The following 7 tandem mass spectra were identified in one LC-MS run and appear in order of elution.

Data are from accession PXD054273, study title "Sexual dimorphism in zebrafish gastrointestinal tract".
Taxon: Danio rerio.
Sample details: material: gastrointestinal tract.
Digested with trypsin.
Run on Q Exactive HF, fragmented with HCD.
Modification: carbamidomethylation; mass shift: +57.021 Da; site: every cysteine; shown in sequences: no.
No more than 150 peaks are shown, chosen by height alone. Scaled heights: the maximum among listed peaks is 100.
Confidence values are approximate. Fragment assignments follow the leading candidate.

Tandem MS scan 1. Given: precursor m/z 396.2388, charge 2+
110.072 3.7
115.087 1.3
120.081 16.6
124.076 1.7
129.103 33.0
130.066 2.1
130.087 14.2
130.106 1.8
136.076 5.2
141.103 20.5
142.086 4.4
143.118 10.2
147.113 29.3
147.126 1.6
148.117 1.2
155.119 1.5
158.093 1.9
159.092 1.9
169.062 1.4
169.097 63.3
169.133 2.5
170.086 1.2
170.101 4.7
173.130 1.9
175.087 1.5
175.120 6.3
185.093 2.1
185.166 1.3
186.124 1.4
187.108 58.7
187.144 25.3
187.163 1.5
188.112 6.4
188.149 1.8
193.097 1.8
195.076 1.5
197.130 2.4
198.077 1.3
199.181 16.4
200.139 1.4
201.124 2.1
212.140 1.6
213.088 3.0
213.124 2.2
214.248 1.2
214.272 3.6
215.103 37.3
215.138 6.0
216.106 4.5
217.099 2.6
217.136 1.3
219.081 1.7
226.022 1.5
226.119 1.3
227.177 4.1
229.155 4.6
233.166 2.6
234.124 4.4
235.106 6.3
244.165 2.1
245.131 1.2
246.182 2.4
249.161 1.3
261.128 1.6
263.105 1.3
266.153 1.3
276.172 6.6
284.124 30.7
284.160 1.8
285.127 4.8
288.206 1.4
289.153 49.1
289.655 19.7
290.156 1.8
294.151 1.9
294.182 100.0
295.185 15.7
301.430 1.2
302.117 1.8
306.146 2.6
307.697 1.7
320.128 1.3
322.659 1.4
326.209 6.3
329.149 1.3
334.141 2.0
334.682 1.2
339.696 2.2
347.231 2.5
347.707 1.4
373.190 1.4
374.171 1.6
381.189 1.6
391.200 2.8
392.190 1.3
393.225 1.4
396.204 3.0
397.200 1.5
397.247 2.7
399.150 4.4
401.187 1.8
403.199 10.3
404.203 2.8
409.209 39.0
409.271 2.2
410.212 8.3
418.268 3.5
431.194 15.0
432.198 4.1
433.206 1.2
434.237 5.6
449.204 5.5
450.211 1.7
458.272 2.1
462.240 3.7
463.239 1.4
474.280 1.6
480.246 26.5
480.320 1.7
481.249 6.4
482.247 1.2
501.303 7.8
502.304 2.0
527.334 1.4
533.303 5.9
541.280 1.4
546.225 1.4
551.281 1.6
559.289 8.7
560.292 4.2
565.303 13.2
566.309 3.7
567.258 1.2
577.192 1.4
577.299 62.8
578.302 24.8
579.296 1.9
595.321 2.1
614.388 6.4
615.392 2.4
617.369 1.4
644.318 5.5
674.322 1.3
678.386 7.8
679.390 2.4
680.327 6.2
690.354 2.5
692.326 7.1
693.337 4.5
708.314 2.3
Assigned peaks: 147.113: y(1) +K, 246.182: y(2) +V, 347.231: y(3) +T, 418.268: y(4) +A, 565.303: y(5) +M(+15.99), 678.386: y(6) +L, 339.696: y(6)++, 227.177: b(2) +LL, 129.103: y(1)-H2O, 130.087: y(1)-NH3, 229.155: y(2)-NH3, 201.124: y(4)-NH3++, 501.303: y(5)-CH4SO, 614.388: y(6)-CH4SO, 307.697: y(6)-CH4SO++, 199.181: a(2), 130.106: y(1)-H2O M+1, 148.117: y(1) M+1, 502.304: y(5)-CH4SO M+1, 566.309: y(5) M+1, 615.392: y(6)-CH4SO M+1, 679.390: y(6) M+1
Proposed peptide: LLM(+15.99)ATVK
Certainty: 0.85
Also possible: something else - 0.15

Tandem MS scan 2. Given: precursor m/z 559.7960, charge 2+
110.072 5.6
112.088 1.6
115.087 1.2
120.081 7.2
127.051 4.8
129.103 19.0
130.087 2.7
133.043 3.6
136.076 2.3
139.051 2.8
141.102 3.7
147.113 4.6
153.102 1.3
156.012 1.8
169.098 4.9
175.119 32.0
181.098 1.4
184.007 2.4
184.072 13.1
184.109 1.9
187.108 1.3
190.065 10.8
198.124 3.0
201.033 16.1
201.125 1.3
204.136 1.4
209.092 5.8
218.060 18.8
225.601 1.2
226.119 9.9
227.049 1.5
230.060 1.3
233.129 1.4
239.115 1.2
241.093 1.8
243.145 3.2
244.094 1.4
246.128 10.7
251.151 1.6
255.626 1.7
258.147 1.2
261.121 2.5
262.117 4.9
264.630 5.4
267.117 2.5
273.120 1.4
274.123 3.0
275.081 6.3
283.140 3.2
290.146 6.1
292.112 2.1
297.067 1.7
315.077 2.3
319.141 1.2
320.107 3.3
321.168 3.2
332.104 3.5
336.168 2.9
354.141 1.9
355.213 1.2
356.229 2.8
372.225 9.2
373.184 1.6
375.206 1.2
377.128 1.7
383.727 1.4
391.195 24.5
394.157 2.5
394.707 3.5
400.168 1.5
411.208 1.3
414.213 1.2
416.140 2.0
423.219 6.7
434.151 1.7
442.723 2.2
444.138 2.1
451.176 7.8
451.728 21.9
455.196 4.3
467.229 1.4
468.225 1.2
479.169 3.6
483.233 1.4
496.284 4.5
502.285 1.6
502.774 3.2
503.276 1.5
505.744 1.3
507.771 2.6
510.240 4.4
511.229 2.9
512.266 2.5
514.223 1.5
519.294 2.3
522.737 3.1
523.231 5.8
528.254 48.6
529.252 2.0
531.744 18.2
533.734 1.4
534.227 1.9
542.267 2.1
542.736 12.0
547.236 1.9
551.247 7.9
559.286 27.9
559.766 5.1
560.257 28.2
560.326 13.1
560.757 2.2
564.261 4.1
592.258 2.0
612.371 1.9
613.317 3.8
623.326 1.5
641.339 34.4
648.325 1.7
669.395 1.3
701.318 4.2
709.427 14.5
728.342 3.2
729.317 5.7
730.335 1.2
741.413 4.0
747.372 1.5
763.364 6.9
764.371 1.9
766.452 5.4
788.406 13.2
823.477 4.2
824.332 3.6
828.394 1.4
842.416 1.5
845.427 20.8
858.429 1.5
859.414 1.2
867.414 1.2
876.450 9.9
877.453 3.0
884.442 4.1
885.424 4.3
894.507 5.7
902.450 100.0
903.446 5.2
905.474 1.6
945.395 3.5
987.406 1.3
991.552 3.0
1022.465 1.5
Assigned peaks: 147.113: y(1) +K, 372.225: y(3) +PQ, 519.294: y(4) +F, 763.364: y(6) +DE, 876.450: y(7) +L, 502.774: y(8)++ +K, 243.145: b(2) +NK, 356.229: b(3) +L, 747.372: b(6) +DEF, 129.103: y(1)-H2O, 130.087: y(1)-NH3, 258.147: y(2)-NH3, 373.184: y(6)-H2O++, 858.429: y(7)-H2O, 859.414: y(7)-NH3, 226.119: b(2)-NH3, 730.335: b(6)-NH3, 120.081: immonium F, 503.276: y(8)++ M+1, 764.371: y(6) M+1, 877.453: y(7) M+1
Proposed peptide: NKLDEFPQK
Certainty: 0.90
Probable co-eluting peptide: GCGGFLHTDR [z=2] - 175.119: y(1), 218.060: b(2), 275.081: b(3), 290.146: y(2), 332.104: b(4), 391.195: y(3), 479.169: b(5), 528.254: y(4), 592.258: b(6), 641.339: y(5), 729.317: b(7), 788.406: y(6), 845.427: y(7), 902.450: y(8), 945.395: b(9)

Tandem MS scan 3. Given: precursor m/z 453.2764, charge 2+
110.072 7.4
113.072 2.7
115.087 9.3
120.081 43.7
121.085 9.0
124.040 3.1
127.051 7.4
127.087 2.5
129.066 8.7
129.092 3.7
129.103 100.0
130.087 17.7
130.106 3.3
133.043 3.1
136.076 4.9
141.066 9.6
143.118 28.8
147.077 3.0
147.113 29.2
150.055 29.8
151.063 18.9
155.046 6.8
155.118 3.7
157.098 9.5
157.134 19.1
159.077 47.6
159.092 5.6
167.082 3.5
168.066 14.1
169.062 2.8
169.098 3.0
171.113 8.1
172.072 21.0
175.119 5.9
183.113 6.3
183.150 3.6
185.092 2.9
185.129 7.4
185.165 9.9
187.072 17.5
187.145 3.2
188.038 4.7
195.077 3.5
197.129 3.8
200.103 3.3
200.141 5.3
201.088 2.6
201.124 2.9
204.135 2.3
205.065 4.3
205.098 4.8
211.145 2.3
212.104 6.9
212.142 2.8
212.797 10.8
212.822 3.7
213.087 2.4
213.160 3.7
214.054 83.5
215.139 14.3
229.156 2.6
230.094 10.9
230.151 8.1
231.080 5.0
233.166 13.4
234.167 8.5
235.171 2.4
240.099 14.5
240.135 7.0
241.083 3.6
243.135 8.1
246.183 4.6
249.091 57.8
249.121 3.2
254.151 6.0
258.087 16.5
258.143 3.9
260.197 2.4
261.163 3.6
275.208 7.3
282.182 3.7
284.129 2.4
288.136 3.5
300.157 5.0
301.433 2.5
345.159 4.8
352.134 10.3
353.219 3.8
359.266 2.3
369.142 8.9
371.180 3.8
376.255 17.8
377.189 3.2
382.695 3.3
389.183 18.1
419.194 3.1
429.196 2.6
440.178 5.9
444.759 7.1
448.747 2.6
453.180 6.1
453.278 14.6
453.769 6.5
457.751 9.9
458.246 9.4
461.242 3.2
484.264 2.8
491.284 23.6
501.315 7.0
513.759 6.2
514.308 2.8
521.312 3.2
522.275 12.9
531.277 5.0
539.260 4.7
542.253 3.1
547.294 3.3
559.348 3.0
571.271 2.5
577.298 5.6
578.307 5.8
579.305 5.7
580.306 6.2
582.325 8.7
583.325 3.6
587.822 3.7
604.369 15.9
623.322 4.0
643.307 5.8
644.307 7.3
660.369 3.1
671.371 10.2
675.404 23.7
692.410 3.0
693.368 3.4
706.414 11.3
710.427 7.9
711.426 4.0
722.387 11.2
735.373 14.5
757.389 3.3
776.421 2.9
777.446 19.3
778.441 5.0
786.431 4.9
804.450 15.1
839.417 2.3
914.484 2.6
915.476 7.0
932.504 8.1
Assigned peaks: 147.113: y(1) +K, 246.183: y(2) +V, 359.266: y(3) +L, 559.348: y(5) +AE, 706.414: y(6) +F, 777.446: y(7) +A, 200.141: b(2) +KA, 547.294: b(5) +FAE, 660.369: b(6) +L, 129.103: y(1)-H2O, 130.087: y(1)-NH3, 229.156: y(2)-NH3, 183.113: b(2)-NH3, 444.759: p-NH3++, 453.278: p++, 120.081: immonium F, 121.085: immonium F M+1, 130.106: y(1)-H2O M+1
Proposed peptide: KAFAELVK
Certainty: 0.90
Probable co-eluting peptide: DAIEQEAIDTKK [z=3] - 187.072: b(2), 275.208: y(2), 300.157: b(3), 376.255: y(3), 491.284: y(4), 604.369: y(5), 675.404: y(6), 804.450: y(7), 932.504: y(8)

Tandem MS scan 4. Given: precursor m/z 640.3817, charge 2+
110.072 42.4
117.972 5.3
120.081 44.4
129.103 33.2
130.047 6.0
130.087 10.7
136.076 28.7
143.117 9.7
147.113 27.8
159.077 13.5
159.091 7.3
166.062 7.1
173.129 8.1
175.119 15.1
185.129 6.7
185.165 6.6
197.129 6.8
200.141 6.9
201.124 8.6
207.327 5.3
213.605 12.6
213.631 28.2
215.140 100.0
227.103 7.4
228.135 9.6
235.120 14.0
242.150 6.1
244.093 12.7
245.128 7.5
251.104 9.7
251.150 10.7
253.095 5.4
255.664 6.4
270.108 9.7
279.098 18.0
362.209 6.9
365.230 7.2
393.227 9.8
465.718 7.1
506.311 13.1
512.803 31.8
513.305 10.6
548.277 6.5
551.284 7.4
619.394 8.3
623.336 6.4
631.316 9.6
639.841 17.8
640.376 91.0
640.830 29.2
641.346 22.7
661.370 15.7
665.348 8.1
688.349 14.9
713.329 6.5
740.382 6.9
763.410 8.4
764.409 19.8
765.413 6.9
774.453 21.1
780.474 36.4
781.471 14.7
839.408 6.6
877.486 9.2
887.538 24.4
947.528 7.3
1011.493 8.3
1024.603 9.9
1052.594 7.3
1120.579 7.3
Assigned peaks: 147.113: y(1) +K, 548.277: y(4) +CQL, 661.370: y(5) +L, 774.453: y(6) +L, 887.538: y(7) +L, 1024.603: y(8) +H, 512.803: y(8)++, 393.227: b(4), 506.311: b(5) +L, 619.394: b(6) +L, 129.103: y(1)-H2O, 130.087: y(1)-NH3, 365.230: a(4), 110.072: immonium H, 513.305: y(8)++ M+1
Proposed peptide: AAIHLLLCQLK
Certainty: 0.99

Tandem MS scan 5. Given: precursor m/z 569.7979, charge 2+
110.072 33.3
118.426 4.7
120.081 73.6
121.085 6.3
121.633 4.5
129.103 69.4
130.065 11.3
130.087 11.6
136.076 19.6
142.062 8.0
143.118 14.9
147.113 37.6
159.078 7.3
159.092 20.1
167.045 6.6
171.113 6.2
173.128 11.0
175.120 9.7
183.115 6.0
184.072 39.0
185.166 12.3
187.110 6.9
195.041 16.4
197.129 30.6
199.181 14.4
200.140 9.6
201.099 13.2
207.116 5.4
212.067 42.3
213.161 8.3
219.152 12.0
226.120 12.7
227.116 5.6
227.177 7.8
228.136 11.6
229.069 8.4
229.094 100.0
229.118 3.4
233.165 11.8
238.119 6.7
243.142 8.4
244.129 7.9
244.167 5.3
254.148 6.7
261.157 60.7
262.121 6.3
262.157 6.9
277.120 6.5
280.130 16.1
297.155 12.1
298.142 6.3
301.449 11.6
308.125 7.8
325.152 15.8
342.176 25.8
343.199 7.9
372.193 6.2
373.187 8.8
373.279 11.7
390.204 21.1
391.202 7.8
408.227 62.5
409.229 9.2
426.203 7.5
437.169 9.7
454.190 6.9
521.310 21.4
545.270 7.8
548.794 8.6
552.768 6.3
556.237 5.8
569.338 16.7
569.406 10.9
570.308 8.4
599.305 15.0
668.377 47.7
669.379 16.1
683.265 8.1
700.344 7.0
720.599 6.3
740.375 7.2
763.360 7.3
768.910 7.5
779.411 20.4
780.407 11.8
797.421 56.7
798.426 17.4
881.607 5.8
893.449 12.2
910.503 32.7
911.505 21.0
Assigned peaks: 147.113: y(1) +K, 261.157: y(2) +N, 408.227: y(3) +F, 521.310: y(4) +L, 668.377: y(5) +F, 797.421: y(6) +E, 910.503: y(7) +L, 229.094: b(2) +NN, 342.176: b(3) +L, 129.103: y(1)-H2O, 130.087: y(1)-NH3, 244.129: y(2)-NH3, 391.202: y(3)-NH3, 779.411: y(6)-H2O, 390.204: y(6)-H2O++, 212.067: b(2)-NH3, 325.152: b(3)-NH3, 454.190: b(4)-NH3, 201.099: a(2), 200.140: NL-CO internal, 228.136: NL internal, 262.121: FN internal, 277.120: EF internal, 120.081: immonium F, 121.085: immonium F M+1, 262.157: y(2) M+1, 409.229: y(3) M+1, 669.379: y(5) M+1, 798.426: y(6) M+1, 911.505: y(7) M+1
Proposed peptide: NNLEFLFNK
Certainty: 0.99

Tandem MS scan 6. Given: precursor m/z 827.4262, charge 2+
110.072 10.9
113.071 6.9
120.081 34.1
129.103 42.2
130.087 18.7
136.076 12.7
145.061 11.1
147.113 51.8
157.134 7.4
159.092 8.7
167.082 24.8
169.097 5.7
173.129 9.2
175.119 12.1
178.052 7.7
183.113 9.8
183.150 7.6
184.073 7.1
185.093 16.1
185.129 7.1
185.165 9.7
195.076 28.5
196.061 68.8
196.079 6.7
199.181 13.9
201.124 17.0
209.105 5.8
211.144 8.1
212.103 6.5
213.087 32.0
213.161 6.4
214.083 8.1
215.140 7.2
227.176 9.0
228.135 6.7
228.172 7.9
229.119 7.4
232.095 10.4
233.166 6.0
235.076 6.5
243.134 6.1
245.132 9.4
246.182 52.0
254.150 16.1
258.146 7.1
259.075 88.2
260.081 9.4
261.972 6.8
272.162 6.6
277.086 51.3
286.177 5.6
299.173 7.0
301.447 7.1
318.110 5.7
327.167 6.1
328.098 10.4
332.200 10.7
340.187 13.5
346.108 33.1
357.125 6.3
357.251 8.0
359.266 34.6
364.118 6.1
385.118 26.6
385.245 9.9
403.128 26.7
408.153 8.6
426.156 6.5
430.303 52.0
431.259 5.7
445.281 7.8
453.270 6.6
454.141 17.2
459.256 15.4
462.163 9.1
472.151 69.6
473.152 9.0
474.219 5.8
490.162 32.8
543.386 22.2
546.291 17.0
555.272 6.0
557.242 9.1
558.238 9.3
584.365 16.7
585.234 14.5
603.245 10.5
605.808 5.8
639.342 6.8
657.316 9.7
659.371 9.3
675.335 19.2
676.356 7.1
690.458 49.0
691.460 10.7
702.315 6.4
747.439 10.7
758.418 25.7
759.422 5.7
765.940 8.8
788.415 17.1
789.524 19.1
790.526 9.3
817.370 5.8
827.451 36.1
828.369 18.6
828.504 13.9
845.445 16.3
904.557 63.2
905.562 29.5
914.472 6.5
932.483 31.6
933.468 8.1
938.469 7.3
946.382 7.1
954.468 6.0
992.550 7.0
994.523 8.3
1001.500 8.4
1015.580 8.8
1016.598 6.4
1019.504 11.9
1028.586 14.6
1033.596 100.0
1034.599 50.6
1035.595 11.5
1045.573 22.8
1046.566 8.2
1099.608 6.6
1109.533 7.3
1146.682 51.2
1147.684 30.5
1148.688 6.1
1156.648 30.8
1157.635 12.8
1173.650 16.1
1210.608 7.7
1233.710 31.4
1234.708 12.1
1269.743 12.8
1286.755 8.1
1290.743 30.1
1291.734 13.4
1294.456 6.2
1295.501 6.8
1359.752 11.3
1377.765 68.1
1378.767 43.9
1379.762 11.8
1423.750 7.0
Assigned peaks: 147.113: y(1) +K, 246.182: y(2) +V, 359.266: y(3) +I, 430.303: y(4) +A, 543.386: y(5) +L, 690.458: y(6) +F, 789.524: y(7) +V, 904.557: y(8) +D, 1033.596: y(9) +E, 1146.682: y(10) +L, 1233.710: y(11) +S, 1290.743: y(12) +G, 1377.765: y(13) +S, 277.086: b(2) +EM(+15.99), 364.118: b(3) +S, 129.103: y(1)-H2O, 130.087: y(1)-NH3, 228.172: y(2)-H2O, 1015.580: y(9)-H2O, 1359.752: y(13)-H2O, 213.087: b(2)-CH4SO, 259.075: b(2)-H2O, 346.108: b(3)-H2O, 403.128: b(4)-H2O, 490.162: b(5)-H2O, 603.245: b(6)-H2O, 946.382: b(9)-H2O, 145.061: SG internal, 157.134: LA-CO internal, 173.129: SL-CO internal, 183.113: SL-H2O internal, 185.129: LA internal, 185.165: IV-CO internal, 201.124: SL internal, 213.161: IV internal, 214.083: SGS-H2O internal, 215.140: LE-CO internal, 232.095: SGS internal, 235.076: M(+15.99)S internal, 243.134: LE internal, 258.146: GSL internal, 332.200: FLA internal, 445.281: FLAI internal, 120.081: immonium F, 260.081: b(2)-H2O M+1, 691.460: y(6) M+1, 790.526: y(7) M+1, 905.562: y(8) M+1, 1034.599: y(9) M+1, 1035.595: y(9) M+2, 1147.684: y(10) M+1, 1148.688: y(10) M+2, 1234.708: y(11) M+1, 1378.767: y(13) M+1, 1379.762: y(13) M+2
Proposed peptide: EM(+15.99)SGSLEDVFLAIVK
Certainty: 0.99

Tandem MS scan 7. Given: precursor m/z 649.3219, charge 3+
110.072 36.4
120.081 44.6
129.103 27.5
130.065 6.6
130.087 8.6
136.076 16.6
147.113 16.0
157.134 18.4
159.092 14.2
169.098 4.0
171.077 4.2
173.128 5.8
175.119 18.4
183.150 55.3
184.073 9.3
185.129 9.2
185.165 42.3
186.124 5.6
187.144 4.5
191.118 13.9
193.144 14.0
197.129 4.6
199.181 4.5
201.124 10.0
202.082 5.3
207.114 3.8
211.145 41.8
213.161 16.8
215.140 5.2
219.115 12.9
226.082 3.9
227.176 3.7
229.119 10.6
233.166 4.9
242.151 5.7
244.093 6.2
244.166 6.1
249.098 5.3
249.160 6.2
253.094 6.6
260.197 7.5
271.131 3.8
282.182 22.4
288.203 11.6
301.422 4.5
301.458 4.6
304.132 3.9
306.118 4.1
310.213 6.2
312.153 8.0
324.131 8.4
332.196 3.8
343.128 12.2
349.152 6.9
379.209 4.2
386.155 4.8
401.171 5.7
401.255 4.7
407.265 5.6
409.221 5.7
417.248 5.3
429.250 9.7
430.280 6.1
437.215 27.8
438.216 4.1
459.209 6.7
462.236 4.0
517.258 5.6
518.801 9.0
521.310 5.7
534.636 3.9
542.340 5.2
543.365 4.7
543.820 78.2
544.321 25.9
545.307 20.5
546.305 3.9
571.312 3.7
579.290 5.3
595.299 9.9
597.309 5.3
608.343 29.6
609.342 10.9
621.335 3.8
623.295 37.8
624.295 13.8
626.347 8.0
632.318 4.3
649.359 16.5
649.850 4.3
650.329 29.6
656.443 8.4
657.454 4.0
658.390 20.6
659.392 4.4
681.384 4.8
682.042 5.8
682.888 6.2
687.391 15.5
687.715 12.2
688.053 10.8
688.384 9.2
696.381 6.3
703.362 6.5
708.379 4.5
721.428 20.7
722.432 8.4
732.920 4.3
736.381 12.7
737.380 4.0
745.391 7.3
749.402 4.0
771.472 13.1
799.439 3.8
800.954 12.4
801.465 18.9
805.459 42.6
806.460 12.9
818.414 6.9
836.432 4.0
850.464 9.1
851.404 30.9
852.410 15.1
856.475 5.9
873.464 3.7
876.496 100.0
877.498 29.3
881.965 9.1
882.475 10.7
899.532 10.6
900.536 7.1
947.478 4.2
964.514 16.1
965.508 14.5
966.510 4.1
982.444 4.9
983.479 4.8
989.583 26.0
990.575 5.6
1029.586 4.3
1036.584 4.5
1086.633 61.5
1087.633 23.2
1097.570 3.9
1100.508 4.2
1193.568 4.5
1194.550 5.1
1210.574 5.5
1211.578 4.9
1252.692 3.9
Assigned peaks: 147.113: y(1) +K, 260.197: y(2) +I, 407.265: y(3) +F, 521.310: y(4) +N, 608.343: y(5) +S, 721.428: y(6) +I, 850.464: y(7) +E, 964.514: y(8) +N, 1210.574: y(10) +DM, 253.094: b(2) +HD, 324.131: b(3) +A, 437.215: b(4) +L, 219.115: b(4)++, 623.295: b(5) +W, 312.153: b(5)++, 736.381: b(6) +I, 851.404: b(7) +D, 982.444: b(8) +M, 129.103: y(1)-H2O, 130.087: y(1)-NH3, 947.478: y(8)-NH3, 1193.568: y(10)-NH3, 306.118: b(3)-H2O, 409.221: a(4), 595.299: a(5), 708.379: a(6), 349.152: SNF internal, 462.236: ISNF internal, 110.072: immonium H, 120.081: immonium F, 159.092: immonium W, 438.216: b(4) M+1, 609.342: y(5) M+1, 624.295: b(5) M+1, 722.432: y(6) M+1, 737.380: b(6) M+1, 852.410: b(7) M+1, 1211.578: y(10) M+1
Proposed peptide: HDALWIDMNEISNFIK
Certainty: 0.99
Probable co-eluting peptide: VLPLAFLQELR [z=2] - 175.119: y(1), 213.161: b(2), 288.203: y(2), 310.213: b(3), 417.248: y(3), 545.307: y(4), 658.390: y(5), 805.459: y(6), 876.496: y(7), 989.583: y(8), 1086.633: y(9)